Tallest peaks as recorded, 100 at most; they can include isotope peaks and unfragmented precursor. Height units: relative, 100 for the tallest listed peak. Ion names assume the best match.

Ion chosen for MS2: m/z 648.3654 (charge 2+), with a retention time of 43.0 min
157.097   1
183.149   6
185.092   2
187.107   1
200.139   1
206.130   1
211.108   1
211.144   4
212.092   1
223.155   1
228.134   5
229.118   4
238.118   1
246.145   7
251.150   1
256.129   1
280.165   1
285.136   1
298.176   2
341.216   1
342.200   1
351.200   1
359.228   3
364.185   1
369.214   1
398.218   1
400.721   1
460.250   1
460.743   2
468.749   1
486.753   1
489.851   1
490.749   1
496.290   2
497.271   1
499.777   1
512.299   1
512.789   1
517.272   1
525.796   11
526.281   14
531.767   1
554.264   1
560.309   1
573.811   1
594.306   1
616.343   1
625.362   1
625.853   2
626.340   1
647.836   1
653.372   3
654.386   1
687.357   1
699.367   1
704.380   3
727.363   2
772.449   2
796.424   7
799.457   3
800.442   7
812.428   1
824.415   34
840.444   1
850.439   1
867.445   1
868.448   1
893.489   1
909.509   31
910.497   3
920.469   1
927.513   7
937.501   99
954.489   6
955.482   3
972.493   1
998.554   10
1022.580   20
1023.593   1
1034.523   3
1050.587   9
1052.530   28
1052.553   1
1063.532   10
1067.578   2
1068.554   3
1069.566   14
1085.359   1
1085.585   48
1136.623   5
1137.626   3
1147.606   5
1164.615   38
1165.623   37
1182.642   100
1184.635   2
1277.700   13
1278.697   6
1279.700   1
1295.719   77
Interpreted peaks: 157.10 is internal PS-CO | 183.15 is a2 | 185.09 is internal PS | 211.14 is b2 | 223.16 is internal HI-CO | 228.13 is y2-H2O | 229.12 is y2-NH3 | 238.12 is internal PSA-H2O | 246.15 is y2 | 251.15 is internal HI | 256.13 is internal PSA | 280.17 is b3-H2O | 285.14 is internal FH | 298.18 is b3 | 341.22 is y3-H2O | 342.20 is y3-NH3 | 351.20 is b4-H2O | 359.23 is y3 | 369.21 is b4 | 398.22 is internal FHI | 400.72 is b7^2 | 460.25 is b8-H2O^2 | 460.74 is b8-NH3^2 | 496.29 is y4 | 497.27 is b5 | 499.78 is y8^2 | 525.80 is b9^2 | 573.81 is b10-H2O^2 | 653.37 is b6 | 687.36 is internal PSAQRF | 772.45 is a7 | 799.46 is y6 | 800.44 is b7 | 909.51 is a8 | 910.50 is y7-NH3 | 920.47 is b8-NH3 | 927.51 is y7 | 937.50 is b8 | 998.55 is y8 | 1050.59 is b9 | 1067.58 is y9-H2O | 1068.55 is y9-NH3 | 1085.59 is y9 | 1147.61 is b10-NH3 | 1164.62 is b10 | 1165.62 is b10 M+1 | 1182.64 is y10 | 1295.72 is p
Sequences that fit:
1. LPSAQRFHINL (confidence 99%)
Calculated mass: 1294.7146 Da
Precursor mass error: +1.3 ppm
Bond coverage: 10 of 10
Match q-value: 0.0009

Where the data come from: organism=Homo sapiens. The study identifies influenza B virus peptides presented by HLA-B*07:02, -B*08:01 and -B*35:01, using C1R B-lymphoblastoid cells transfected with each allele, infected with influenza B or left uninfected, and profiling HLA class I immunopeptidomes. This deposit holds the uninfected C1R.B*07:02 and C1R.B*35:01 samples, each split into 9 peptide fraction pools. The sample: strain: C1R.B*07:02; material: B-lymphoblastoid cells; genotype: transfected with HLA-B*07:02; treatment: uninfected; extract: HLA class I peptides immunopurified with W6/32 antibody; fraction: pool 4. The peptides were not produced by a protease digestion step. MS used: Q Exactive.